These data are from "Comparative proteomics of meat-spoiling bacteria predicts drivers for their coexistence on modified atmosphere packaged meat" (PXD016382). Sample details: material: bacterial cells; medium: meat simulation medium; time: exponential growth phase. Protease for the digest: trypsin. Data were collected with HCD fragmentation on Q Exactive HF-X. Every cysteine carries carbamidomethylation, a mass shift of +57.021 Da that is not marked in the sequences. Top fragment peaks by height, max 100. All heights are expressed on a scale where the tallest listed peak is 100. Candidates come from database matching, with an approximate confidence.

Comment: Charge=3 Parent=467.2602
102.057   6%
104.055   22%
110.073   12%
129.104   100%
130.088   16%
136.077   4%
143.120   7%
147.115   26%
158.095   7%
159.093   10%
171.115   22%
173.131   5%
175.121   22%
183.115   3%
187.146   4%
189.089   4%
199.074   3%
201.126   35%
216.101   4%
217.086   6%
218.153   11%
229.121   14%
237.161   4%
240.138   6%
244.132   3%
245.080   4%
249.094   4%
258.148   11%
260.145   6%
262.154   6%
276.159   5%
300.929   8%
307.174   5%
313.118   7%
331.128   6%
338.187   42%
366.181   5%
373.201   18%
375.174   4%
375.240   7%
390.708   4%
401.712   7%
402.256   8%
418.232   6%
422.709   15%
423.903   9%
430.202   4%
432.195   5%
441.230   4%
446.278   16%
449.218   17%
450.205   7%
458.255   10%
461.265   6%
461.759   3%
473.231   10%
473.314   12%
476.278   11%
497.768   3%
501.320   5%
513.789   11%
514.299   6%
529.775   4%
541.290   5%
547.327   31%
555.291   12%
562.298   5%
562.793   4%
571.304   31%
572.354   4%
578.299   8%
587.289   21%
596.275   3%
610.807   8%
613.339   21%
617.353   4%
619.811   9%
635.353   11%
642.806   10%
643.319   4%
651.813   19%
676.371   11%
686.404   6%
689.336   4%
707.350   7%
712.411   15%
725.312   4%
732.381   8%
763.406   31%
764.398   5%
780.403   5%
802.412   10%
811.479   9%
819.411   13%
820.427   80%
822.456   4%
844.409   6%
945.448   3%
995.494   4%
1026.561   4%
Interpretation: MKNSQVVHSIEK, probability 90%
Modified residues: none | Theoretical neutral mass: 1398.7289 Da | Share of listed intensity explained: 26% | Backbone bonds with an ion: 8 of 11 | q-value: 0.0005 | Stretches of unproven order: M1-K2, S4-Q5, S9-I10
Assigned peaks: 129.104 y1-H2O, 147.115 y1, 104.055 immonium M, 613.339 y5, 130.088 y1-NH3, 712.411 y6, 110.073 immonium H, 513.789 y9++, 258.148 y2-H2O, 476.278 y4, 811.479 y7, 461.265 y8-H2O++, 260.145 b2, 102.057 immonium E, 307.174 y5++, 562.298 y10-NH3++, 276.159 y2, 1026.561 y9, 461.759 y8-NH3++